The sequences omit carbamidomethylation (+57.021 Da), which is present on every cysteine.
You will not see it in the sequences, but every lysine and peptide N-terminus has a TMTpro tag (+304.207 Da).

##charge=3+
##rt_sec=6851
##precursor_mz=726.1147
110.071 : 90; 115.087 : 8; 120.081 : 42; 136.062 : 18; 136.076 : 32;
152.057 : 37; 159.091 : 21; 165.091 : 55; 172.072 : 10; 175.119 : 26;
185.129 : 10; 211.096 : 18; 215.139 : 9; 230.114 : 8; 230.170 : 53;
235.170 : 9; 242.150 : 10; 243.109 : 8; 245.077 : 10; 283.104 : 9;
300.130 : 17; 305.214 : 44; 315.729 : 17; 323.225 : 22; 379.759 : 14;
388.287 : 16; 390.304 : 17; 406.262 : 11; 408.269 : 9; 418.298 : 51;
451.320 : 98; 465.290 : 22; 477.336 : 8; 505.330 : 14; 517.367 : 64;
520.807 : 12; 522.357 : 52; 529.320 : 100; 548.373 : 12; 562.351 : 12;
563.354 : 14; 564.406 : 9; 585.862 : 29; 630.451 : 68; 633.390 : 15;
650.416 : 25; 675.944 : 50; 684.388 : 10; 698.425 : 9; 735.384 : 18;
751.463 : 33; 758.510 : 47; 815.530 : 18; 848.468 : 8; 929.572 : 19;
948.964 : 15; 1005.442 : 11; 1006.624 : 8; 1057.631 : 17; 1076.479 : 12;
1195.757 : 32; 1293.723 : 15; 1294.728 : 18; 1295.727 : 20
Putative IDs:
  IVLQGNQLAALTQAK 99%
PTMs: only the fixed ones; Formula: C85[13C]14H172N22[15N]4O27; Theoretical neutral mass: 2175.3236 Da; Matched intensity: 38%; Bonds covered: 12 of 14; Protein's organism: Homo sapiens; Residues the ladder does not order: A9-L11
Interpreted peaks:
451.320,y(1)+
522.357,y(2)+
650.416,y(3)+
751.463,y(4)+
1006.624,y(7)+
418.298,b(1)+
517.367,b(2)+
630.451,b(3)+
758.510,b(4)+
815.530,b(5)+
929.572,b(6)+
1057.631,b(7)+
505.330,y(2)-NH3+
633.390,y(3)-NH3+
390.304,a(1)+
300.130,internal QGN
305.214,intact tag

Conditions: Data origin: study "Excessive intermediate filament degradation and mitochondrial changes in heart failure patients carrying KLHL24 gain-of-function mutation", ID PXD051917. Derived from Homo sapiens. For digestion, trypsin was used. Instrument used: Orbitrap Exploris 480. Fragmentation used: HCD.